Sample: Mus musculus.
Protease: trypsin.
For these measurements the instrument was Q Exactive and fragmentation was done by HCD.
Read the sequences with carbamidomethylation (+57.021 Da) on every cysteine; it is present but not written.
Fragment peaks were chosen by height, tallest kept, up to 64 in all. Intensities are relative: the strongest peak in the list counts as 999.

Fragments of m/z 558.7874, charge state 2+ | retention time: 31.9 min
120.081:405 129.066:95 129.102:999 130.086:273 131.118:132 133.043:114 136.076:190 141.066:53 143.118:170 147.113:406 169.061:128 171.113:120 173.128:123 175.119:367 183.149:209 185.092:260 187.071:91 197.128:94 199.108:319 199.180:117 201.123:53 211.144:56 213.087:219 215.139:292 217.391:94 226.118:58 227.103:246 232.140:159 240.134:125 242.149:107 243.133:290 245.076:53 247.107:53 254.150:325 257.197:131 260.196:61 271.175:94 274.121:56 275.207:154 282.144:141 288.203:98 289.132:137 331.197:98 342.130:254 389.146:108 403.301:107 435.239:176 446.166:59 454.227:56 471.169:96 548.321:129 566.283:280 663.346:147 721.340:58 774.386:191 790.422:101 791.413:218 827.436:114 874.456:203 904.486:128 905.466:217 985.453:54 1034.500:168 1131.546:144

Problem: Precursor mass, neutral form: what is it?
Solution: Multiplying (m/z − 1.00728) by 2 gives a neutral mass of 1115.560 Da.

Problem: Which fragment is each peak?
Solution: y1-H2O = 129.10, y1-NH3 = 130.09, imm C(cam) = 133.04, y1 = 147.11, a2 = 185.09, b2 = 213.09, y2-H2O = 257.20, y2 = 275.21, internal DIC = 389.15, y3 = 435.24, b4 = 454.23, y4 = 548.32, y5 = 663.35, y6-NH3 = 774.39, y6 = 791.41, y7 = 904.49

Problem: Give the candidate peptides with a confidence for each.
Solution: DPLQDICKK (0.99)

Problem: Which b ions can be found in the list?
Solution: b2 and b4.